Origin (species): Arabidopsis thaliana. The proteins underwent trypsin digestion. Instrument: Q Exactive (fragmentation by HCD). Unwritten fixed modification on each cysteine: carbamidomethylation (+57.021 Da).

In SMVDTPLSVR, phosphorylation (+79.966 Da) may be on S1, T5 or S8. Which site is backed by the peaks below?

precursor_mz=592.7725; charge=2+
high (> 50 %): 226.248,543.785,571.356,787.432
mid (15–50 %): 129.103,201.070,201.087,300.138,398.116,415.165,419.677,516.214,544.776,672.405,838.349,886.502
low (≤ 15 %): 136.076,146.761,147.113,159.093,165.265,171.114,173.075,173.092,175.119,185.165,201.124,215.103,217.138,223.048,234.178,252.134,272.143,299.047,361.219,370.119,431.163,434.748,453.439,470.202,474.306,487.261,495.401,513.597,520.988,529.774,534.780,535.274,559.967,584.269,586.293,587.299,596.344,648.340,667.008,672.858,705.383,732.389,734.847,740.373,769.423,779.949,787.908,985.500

Placement on S1 fits y6+ at 672.405, y7+ at 787.432 and y8+ at 886.502; placement on T5 does not. y5+ at 571.356, y6+ at 672.405 and y7+ at 787.432 can be matched with the modification on S1, but not with it on S8. It is on S1, making the peptide S(ph)MVDTPLSVR.

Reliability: almost certain
Assignments: y1+ 175.12, b2-H3PO4+ 201.07, int LS 201.12, int VD 215.10, b2+ 299.05, b3-H3PO4+ 300.14, y3+ 361.22, a3+ 370.12, b3+ 398.12, b4-H3PO4+ 415.17, y8-H2O++ 434.75, y4+ 474.31, b5-H3PO4+ 516.21, precursor-H3PO4++ 543.79, y5+ 571.36, y6+ 672.41, y7-H2O+ 769.42, y7+ 787.43, y8+ 886.50